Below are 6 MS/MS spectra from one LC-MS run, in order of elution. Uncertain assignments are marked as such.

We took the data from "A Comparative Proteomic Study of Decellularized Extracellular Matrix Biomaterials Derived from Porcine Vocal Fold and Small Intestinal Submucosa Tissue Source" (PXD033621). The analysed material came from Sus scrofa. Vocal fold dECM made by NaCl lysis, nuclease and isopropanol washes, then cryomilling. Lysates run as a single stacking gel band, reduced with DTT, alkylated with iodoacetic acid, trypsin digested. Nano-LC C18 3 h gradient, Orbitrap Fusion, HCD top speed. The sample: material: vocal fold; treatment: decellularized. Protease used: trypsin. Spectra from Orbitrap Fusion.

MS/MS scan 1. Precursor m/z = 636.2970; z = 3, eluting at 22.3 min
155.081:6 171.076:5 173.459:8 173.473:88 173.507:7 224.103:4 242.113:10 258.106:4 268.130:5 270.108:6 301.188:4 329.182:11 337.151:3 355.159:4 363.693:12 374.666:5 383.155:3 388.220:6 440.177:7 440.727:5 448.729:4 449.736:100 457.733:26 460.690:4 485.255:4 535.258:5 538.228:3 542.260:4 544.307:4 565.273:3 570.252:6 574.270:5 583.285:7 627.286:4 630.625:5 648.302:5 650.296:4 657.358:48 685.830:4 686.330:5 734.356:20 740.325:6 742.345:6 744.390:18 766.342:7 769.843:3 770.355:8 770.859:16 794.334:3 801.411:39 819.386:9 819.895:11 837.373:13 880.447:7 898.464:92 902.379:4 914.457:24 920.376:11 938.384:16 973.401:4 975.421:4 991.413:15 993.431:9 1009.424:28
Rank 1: DGPP[Oxidation]GPP[Oxidation]GSSGAPGSP[Oxidation]GVSGPK (75%); else none of these (25%)
Measured neutral mass: 1905.869 Da
Fragment matches:
155.081	internal GP
171.076	internal P[Oxidation]G
242.113	a(3)
258.106	internal P[Oxidation]GS
268.130	internal GPP[Oxidation]
270.108	b(3)
301.188	y(3)
329.182	y(7)²⁺
355.159	a(4)
363.693	y(8)-H2O²⁺
383.155	b(4)
388.220	y(4)
440.177	b(5)
440.727	y(10)-H2O²⁺
449.736	y(10)²⁺
485.255	y(11)²⁺
544.307	y(6)
630.625	prec-NH3³⁺
657.358	y(7)
685.830	y(16)²⁺
686.330	y(16)²⁺ M+1
734.356	y(17)²⁺
744.390	y(8)
766.342	a(9)
794.334	b(9)
801.411	y(9)
819.386	y(19)²⁺
819.895	y(19)²⁺ M+1
880.447	y(10)-H2O
898.464	y(10)
920.376	b(11)-H2O
938.384	b(11)
991.413	b(12)-H2O
1009.424	b(12)

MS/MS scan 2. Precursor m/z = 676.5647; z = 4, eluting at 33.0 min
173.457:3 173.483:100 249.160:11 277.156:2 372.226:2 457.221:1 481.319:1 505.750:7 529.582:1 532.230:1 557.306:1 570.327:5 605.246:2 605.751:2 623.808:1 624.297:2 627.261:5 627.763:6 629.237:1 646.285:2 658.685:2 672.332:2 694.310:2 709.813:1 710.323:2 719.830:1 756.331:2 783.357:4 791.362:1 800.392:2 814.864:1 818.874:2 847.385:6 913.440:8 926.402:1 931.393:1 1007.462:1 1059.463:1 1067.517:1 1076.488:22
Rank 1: GAP[Oxidation]GDRGEP[Oxidation]GPP[Oxidation]GPAGFAGPP[Oxidation]GADGQPGAK (35%); else none of these (65%)
Measured neutral mass: 2702.230 Da
Fragment matches:
372.226	y(4)
457.221	y(10)²⁺
505.750	y(11)²⁺
557.306	y(6)
672.332	y(7)
709.813	b(16)²⁺
756.331	b(8)
783.357	b(17)²⁺
800.392	y(9)
818.874	b(18)²⁺
847.385	b(19)²⁺
913.440	y(10)
926.402	b(10)
1007.462	b(23)-H2O²⁺
1067.517	y(12)

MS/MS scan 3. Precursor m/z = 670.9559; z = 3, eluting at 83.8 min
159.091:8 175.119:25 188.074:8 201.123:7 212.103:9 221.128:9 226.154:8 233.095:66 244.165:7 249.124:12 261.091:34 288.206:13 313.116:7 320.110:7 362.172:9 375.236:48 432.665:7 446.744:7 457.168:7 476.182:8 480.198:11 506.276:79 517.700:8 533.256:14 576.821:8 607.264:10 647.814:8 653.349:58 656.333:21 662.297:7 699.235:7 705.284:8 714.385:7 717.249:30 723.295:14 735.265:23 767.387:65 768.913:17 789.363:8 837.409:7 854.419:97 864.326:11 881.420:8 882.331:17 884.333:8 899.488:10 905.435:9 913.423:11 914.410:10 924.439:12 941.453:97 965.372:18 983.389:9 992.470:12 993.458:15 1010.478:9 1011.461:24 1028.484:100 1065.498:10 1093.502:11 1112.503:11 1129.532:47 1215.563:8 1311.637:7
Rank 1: VC[Carboxymethyl]N[Deamidated]GASGSFTSSSNFMSIR (90%)
Explained intensity: 70% | Bonds covered: 12 of 18 | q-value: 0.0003 | Measured neutral mass: 2009.846 Da
Fragment matches:
175.119	y(1)
201.123	internal SI
221.128	internal FT-CO
233.095	a(2)
249.124	internal FT
261.091	b(2)
288.206	y(2)
375.236	y(3)
506.276	y(4)
653.349	y(5)
717.249	b(8)-H2O
735.265	b(8)
767.387	y(6)
854.419	y(7)
864.326	b(9)-H2O
882.331	b(9)
941.453	y(8)
965.372	b(10)-H2O
1010.478	y(9)-H2O
1011.461	y(9)-NH3
1028.484	y(9)
1112.503	y(10)-NH3
1129.532	y(10)

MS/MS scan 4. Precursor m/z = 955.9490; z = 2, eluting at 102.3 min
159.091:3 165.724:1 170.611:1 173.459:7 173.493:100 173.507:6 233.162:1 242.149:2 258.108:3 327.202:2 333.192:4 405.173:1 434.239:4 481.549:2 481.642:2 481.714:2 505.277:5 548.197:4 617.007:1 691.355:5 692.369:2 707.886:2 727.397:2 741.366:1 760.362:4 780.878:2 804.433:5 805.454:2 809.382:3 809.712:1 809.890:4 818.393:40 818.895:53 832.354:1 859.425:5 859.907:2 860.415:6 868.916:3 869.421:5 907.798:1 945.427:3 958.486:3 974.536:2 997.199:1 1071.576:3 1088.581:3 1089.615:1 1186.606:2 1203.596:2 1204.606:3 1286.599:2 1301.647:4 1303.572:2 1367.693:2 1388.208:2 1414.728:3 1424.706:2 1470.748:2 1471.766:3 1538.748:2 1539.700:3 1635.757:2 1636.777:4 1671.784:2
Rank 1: SSTPN[Deamidated]GYDNGIIWATWK (85%); else SSTPNGYDN[Deamidated]GIIWATWK (5%)
The site of the modification is ambiguous.
Explained intensity: 47% | Bonds covered: 11 of 16 | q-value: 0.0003 | Measured neutral mass: 1909.883 Da
Fragment matches (first sequence):
159.091	imm. W
258.108	b(3)-H2O
333.192	y(2)
434.239	y(3)
505.277	y(4)
548.197	internal PN[Deamidated]GYD
691.355	y(5)
804.433	y(6)
809.382	y(14)-H2O²⁺
809.890	y(14)-NH3²⁺
818.393	y(14)²⁺
818.895	y(14)²⁺ M+1
859.907	y(15)-H2O²⁺
860.415	y(15)-NH3²⁺
868.916	y(15)²⁺
869.421	y(15)²⁺ M+1
974.536	y(8)
1071.576	y(9)-NH3
1088.581	y(9)
1186.606	y(10)-NH3
1203.596	y(10)
1204.606	y(10) M+1
1538.748	y(13)
1635.757	y(14)

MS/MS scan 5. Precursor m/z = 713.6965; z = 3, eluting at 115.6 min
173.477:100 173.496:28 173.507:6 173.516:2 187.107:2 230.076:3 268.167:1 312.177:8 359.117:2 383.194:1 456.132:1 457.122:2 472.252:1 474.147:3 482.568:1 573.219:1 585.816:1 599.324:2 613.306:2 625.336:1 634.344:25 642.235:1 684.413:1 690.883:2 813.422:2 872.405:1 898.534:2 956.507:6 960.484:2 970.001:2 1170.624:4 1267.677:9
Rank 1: NN[Deamidated]EDVSVIPPLFTVSVDHR (60%); else N[Deamidated]NEDVSVIPPLFTVSVDHR (35%)
The site of the modification is ambiguous.
Measured neutral mass: 2138.068 Da
Fragment matches (first sequence):
230.076	b(2)
312.177	y(2)
359.117	b(3)
456.132	b(4)-H2O
457.122	b(4)-NH3
474.147	b(4)
573.219	b(5)
585.816	y(10)²⁺
613.306	y(5)
625.336	y(11)-H2O²⁺
634.344	y(11)²⁺
642.235	b(6)-H2O
690.883	y(12)²⁺
813.422	y(7)
872.405	b(8)
960.484	y(8)
1170.624	y(10)
1267.677	y(11)

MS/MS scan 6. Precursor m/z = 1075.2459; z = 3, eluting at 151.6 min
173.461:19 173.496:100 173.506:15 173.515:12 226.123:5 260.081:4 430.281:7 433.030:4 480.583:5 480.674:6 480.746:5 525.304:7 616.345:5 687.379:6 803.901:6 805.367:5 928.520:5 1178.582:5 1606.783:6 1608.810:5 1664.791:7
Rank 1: IQEQVPQLLLLLTAGPSEDSYLQAAN[Deamidated]ALAR (60%); else none of these (40%)
Measured neutral mass: 3222.716 Da
Fragment matches:
430.281	y(4)
616.345	y(6)
687.379	y(7)
803.901	y(15)²⁺
928.520	y(9)
1606.783	y(15)